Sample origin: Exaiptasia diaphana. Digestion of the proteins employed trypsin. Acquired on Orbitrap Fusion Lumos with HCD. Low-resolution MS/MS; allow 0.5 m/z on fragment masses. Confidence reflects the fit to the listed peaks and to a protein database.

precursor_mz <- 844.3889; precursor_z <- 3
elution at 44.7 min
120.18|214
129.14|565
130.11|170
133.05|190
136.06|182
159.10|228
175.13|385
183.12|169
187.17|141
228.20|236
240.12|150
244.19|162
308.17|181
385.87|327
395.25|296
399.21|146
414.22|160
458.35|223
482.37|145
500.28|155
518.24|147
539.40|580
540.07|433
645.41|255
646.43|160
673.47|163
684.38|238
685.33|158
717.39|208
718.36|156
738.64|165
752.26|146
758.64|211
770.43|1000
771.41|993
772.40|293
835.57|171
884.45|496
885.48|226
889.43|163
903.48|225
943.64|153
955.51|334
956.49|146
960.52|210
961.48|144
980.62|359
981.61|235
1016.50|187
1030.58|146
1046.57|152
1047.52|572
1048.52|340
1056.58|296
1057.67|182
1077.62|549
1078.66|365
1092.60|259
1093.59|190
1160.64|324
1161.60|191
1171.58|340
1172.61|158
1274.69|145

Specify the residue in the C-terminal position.
Arginine, symbol R.

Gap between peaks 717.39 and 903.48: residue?
For a gap of 186.09, the match is tryptophan (W), with residue mass 186.08.

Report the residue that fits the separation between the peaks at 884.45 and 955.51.
The gap comes to 71.06. The residue that fits is alanine (A), residue mass 71.04.

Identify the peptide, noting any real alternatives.
1. DADDTKAWISEKDTALSSSDYGR | 0.99

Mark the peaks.
136.06 imm Y; 159.10 imm W; 175.13 y1; 187.17 b2; 395.25 y3; 399.21 b4-H2O; 518.24 b5; 684.38 y6; 717.39 b7; 738.64 b13++; 758.64 y14++; 771.41 y7; 772.40 y7 isotope; 884.45 y8; 903.48 b8; 943.64 y17++; 955.51 y9; 956.49 y9 isotope; 1016.50 b9; 1056.58 y10; 1057.67 y10 isotope; 1171.58 y11; 1172.61 y11 isotope

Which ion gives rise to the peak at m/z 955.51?
The peak at m/z 955.51 is the ion y9, which here means the last 9 residues (ALSSSDYGR), charge 1+.

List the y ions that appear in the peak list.
y1, y3, y6, y7, y8, y9, y10, y11, y14 and y17.

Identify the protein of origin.
Spectrin alpha chain (A0A913XIN2), residues 1188 to 1210.

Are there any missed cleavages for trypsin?
Total missed: 2 (after K6 and K12).